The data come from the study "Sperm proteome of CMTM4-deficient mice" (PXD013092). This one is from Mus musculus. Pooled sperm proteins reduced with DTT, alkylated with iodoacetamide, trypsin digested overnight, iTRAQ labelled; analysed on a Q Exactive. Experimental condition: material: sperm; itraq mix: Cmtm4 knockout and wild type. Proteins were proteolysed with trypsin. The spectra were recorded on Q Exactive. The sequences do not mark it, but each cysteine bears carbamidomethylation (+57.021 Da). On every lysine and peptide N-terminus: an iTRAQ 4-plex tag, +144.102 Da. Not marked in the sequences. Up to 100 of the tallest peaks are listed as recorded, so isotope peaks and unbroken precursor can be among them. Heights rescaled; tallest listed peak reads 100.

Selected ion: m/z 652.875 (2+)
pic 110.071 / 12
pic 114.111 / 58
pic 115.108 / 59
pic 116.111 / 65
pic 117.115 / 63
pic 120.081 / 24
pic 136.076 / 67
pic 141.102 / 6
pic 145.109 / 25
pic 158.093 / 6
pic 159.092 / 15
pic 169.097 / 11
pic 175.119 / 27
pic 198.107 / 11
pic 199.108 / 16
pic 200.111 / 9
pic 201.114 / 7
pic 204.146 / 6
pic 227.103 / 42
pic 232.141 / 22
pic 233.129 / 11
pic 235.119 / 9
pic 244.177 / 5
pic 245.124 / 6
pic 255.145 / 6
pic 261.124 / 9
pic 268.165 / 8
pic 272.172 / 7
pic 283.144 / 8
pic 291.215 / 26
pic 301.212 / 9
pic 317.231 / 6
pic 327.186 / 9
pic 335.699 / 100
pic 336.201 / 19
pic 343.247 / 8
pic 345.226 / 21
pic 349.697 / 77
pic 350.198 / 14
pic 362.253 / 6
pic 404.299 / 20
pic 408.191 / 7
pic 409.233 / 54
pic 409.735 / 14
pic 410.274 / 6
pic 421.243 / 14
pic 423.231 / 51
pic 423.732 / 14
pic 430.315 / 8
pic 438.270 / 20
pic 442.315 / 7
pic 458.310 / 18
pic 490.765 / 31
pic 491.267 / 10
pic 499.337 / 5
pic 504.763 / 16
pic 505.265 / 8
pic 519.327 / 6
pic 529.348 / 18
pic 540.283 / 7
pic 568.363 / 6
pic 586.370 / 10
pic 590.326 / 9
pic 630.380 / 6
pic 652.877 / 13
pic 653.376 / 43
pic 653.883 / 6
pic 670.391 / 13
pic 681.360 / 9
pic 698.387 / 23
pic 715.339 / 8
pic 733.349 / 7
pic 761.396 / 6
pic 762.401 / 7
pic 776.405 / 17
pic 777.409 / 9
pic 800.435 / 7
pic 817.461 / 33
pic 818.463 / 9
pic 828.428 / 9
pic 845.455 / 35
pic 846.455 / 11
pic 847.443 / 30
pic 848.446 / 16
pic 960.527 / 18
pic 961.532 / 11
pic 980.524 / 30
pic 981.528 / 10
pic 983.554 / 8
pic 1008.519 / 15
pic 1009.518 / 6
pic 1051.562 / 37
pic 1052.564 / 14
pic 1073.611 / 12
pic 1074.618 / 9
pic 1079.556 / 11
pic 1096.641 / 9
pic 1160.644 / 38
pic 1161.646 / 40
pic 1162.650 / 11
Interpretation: SLLAWQSLSR - high
Monoisotopic mass: 1303.7370 Da | Matched intensity: 30% | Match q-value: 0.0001 | Source protein: Plectin (Plec, Q9QXS1) | Protein positions: 1037-1046 | Protein's organism: Mus musculus | Order not fixed by the main ion series: Q6-S9
Interpreted peaks: y1 = 175.119, y5 = 590.326, y6 = 776.405, y7 = 847.443, y8 = 960.527, y9 = 1073.611, b1 = 232.141, b2 = 345.226, b3 = 458.310, b4 = 529.348, y1-NH3 = 158.093, y2-NH3 = 245.124, a1 = 204.146, a2 = 317.231, a3 = 430.315, precursor²⁺ = 652.877, imm(W) = 159.092, whole tag = 145.109, tag reporter = 114.111, tag reporter = 115.108, tag reporter = 116.111, tag reporter = 117.115, y6 13C = 777.409, y7 13C = 848.446, y8 13C = 961.532, y9 13C = 1074.618